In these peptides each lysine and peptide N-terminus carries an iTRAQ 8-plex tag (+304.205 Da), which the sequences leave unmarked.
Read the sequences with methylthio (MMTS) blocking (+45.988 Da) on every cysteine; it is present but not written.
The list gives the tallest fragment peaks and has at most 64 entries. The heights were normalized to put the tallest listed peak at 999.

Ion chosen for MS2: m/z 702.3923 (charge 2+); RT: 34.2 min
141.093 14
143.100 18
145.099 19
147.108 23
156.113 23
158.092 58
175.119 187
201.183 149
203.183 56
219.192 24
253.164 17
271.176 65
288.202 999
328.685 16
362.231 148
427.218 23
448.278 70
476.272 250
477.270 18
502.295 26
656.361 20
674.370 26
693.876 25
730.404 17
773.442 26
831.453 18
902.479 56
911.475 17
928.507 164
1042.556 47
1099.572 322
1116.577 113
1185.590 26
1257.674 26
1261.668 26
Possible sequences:
* GNPTVEVDLR (confidence 99%)
Modifications: only the fixed ones; Calculated monoisotopic mass: 1402.7723 Da; Precursor mass error: -1.6 ppm; Backbone bonds with an ion: 8 of 9; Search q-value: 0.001; From protein: Enolase (enol-1, A0A0V1F7F2); Species: Trichinella pseudospiralis; Measured neutral mass: 1402.770 Da
Ion assignments:
  158.092 y1-17
  175.119 y1
  271.176 y2-17
  288.202 y2
  362.231 b1
  427.218 internal PTVE
  448.278 a2
  476.272 b2
  502.295 y4
  656.361 b4-18
  674.370 b4
  693.876 p-17^2
  730.404 y6
  773.442 b5
  831.453 y7
  902.479 b6
  911.475 y8-17
  928.507 y8
  1042.556 y9
  1116.577 b8

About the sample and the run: Organism(s): Trichinella pseudospiralis. Excretory-secretory products of muscle larvae from three geographic isolates of Trichinella pseudospiralis (Russia, USA, Australia) were compared by iTRAQ-based quantitative proteomics. Each isolate was labelled with two iTRAQ channels, and all six were pooled, so every run holds all isolates. Sample details: material: excretory-secretory products of muscle larvae; time: muscle larva stage; isolates mixed: USA, Australia, Russia (2 channels each). Enzymatic digestion was performed using trypsin. Which instrument? Q Exactive.